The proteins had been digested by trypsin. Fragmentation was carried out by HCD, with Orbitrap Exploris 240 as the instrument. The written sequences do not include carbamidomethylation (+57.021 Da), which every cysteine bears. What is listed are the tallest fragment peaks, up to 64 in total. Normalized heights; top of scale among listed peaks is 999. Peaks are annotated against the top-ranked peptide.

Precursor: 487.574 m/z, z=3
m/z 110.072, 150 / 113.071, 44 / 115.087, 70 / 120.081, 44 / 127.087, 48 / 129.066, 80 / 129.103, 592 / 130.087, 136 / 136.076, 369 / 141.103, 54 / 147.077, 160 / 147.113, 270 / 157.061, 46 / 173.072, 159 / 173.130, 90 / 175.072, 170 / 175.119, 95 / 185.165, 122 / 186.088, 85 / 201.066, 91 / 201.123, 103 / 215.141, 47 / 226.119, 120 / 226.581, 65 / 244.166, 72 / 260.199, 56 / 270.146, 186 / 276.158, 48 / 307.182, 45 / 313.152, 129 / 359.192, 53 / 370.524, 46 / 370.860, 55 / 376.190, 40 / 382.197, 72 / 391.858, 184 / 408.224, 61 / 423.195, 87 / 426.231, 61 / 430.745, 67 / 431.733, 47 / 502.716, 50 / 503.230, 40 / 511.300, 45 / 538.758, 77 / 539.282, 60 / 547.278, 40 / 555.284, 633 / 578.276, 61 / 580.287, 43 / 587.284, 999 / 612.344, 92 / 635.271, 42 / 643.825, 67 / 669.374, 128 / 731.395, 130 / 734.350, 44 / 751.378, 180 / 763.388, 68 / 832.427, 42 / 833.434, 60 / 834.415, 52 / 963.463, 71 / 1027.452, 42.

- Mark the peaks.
  y1 = 147.113, y2 = 276.158, y3 = 423.195, y5 = 635.271, y6 = 734.350, y9 2+ = 538.758, y10 2+ = 587.284, y10 3+ = 391.858, y11 2+ = 643.825, b2 = 175.072, y1-H2O = 129.103, y1-NH3 = 130.087, y3-CH4SO = 359.192, y10-CH4SO 2+ = 555.284, y10-H2O 2+ = 578.276, b2-H2O = 157.061, b3-H2O = 270.146, a2 = 147.077

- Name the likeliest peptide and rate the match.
  SSIPADRVPDM(+15.99)EK, 99%